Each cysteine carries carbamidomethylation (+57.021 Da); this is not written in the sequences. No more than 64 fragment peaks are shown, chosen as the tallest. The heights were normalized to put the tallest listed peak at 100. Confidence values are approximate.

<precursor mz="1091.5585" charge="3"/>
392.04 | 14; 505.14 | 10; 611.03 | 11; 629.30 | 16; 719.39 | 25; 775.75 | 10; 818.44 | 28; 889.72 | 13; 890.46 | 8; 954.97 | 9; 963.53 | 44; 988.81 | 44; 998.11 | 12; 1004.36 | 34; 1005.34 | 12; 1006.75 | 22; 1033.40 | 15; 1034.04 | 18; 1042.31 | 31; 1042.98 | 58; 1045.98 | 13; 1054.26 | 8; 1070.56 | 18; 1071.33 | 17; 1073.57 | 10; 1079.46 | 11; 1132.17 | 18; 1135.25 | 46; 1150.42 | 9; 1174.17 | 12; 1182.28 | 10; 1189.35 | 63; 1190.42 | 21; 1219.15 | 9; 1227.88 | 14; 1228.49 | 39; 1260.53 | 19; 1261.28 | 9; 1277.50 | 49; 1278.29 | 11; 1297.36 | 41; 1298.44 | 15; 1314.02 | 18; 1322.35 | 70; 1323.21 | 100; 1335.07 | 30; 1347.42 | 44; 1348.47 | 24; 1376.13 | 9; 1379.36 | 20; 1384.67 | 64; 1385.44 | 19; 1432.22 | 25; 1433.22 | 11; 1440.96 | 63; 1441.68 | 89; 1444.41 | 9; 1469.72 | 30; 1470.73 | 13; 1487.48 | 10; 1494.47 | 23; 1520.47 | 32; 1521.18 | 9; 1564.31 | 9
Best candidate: VEASELPAEGAKDPGVDLFSAGQWVDVIGTSK (very likely)
Mods: none | Protein: Large ribosomal subunit protein uL3 (rplC, B2UMU0) | Species: Akkermansia muciniphila | Precursor neutral mass: 3271.654 Da | Residues the ladder does not order: V1-A3, S4-E5, P7-E9, G10-A11, P14-V16, D17-L18, S31-K32
Identified fragments: 1441.68 -> b28 2+, 1322.35 -> y26 2+, 1384.67 -> b27 2+, 1189.35 -> y11, 1042.98 -> b21 2+, 1277.50 -> b25 2+, 1135.25 -> b23 2+, 963.53 -> b19 2+, 1347.42 -> y13, 988.81 -> y19 2+, 1297.36 -> b13, 1228.49 -> b24 2+, 1004.36 -> y9, 1520.47 -> b30 2+, 1335.07 -> b26 2+, 1469.72 -> b29 2+, 818.44 -> y8, 1432.22 -> b28-H2O 2+, 719.39 -> y7, 1348.47 -> y13 13C, 1494.47 -> y14, 1006.75 -> b20 2+, 1190.42 -> y11 13C, 1379.36 -> y27 2+, 1260.53 -> y12, 1132.17 -> y10, 1298.44 -> b13 13C, 1033.40 -> b21-H2O 2+, 392.04 -> y4, 1045.98 -> y20 2+, 889.72 -> b18 2+, 1174.17 -> y23 2+, 1005.34 -> y9 13C, 611.03 -> b6-H2O, 505.14 -> y5, 1487.48 -> y29 2+, 775.75 -> b16 2+, 1182.28 -> b12, 1054.26 -> b11

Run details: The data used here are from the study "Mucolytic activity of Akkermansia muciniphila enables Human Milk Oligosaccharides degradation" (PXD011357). Sample source (organism): Akkermansia muciniphila ATCC BAA-835. The sample: strain: Muc T (ATCC BAA-835); material: cells; genotype: wild type; medium: basal medium with 0.5% purified mucin; time: 15 h. Proteins were subjected to digestion with trypsin. Precursors were fragmented using CID; instrument: LTQ Orbitrap. Fragment masses are of low resolution, good to about 0.5 m/z.